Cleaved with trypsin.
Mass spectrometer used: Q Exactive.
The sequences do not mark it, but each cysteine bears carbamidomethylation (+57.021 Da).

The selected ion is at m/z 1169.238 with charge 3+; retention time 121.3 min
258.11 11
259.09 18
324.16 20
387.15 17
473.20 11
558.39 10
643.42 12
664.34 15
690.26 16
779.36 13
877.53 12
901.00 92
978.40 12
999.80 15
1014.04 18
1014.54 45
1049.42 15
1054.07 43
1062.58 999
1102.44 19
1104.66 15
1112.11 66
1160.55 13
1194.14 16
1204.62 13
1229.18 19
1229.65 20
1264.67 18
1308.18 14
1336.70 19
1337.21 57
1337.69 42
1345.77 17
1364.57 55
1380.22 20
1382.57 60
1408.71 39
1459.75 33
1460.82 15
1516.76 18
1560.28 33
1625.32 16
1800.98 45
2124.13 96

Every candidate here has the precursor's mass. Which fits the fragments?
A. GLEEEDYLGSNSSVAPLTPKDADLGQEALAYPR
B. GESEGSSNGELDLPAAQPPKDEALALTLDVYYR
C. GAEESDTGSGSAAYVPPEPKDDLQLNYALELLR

Best fit: C

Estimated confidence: near certain
Fragment assignments:
1062.58 y18 2+
2124.13 y18
901.00 y15 2+
1112.11 y19 2+
1382.57 b15
1337.21 y24 2+ M+1
1364.57 b15-H2O
1800.98 y15
1054.07 y18-NH3 2+
1408.71 y26 2+
1560.28 y29 2+
1380.22 y25 2+
324.16 int. PPE
1336.70 y24 2+
1229.18 y21 2+
1102.44 b13-H2O
1516.76 y28 2+
1264.67 y22 2+
259.09 int. EE
1014.04 y17 2+
387.15 b4
1345.77 y11
690.26 b7
1104.66 y9
1460.82 y12
1049.42 b12
1308.18 y23 2+
643.42 y5
877.53 y7
258.11 b3